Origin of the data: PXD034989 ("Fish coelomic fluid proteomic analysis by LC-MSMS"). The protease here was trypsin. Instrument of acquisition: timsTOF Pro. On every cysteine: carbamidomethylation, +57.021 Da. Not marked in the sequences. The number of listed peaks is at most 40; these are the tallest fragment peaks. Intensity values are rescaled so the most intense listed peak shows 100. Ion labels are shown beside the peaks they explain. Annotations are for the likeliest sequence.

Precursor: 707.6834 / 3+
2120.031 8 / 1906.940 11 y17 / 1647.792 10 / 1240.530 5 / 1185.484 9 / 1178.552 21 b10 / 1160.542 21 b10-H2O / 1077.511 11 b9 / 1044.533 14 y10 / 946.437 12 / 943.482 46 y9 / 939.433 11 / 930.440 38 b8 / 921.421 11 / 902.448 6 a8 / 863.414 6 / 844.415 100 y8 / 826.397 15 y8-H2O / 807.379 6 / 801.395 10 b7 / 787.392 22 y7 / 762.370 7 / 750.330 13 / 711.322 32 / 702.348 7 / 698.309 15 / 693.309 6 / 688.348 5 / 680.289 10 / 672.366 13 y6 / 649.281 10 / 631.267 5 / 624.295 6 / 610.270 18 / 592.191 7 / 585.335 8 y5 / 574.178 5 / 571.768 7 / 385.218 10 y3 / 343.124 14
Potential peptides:
1. DVTLKEDEFTVGDSTVTHK (99%)
Modifications: none
Precursor mass error: +0.5 ppm
Explained intensity: 58%
Bond coverage: 10 of 18
Stretches of unproven order: D1-V2, T3-D7, T15-V16, T17-K19